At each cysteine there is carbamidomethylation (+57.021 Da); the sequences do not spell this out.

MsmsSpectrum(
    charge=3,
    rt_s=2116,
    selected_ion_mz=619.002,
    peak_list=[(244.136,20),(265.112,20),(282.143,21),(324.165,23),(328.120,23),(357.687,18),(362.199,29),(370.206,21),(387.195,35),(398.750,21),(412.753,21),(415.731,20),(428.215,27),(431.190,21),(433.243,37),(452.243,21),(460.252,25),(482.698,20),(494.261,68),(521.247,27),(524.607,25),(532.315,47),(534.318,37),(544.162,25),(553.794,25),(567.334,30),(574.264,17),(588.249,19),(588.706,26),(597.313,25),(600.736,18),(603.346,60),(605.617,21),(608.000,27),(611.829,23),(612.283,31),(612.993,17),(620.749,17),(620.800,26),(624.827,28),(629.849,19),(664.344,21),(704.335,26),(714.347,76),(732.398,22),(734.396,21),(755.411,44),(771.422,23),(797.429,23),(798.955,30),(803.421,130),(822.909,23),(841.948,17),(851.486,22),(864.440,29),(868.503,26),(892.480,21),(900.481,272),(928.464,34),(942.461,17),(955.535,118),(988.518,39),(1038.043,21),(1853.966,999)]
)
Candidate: KLPPMTSLSPAEAVAGSAK
Est. probability: 99%
Other possibilities: n/a
Mods: none | Elemental formula: C81H139N21O26S | Theoretical neutral mass: 1853.9921 Da | Explained intensity: 31% | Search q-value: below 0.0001 | Protein match: Acetyl esterase (CCNA_00810, A0A0H3C6L6) | Location: 83-101 | Protein's organism: Caulobacter vibrioides | Neutral mass: 1853.984 Da
Matched peaks: 362.199 y4; 433.243 y5; 532.315 y6; 603.346 y7; 732.398 y8; 803.421 y9; 900.481 y10; 494.261 y11++; 567.334 b5; 755.411 b7; 868.503 b8; 955.535 b9; 357.687 y8-H2O++; 851.486 b8-NH3; 553.794 b11-NH3++; 612.993 prec-H2O+++

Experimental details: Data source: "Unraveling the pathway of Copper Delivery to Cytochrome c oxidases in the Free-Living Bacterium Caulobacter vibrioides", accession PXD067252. The sample was sourced from Caulobacter vibrioides NA1000. The sample: strain: NA1000; material: whole cells. Protein cleavage by trypsin. Measurements were performed with timsTOF Pro as the instrument.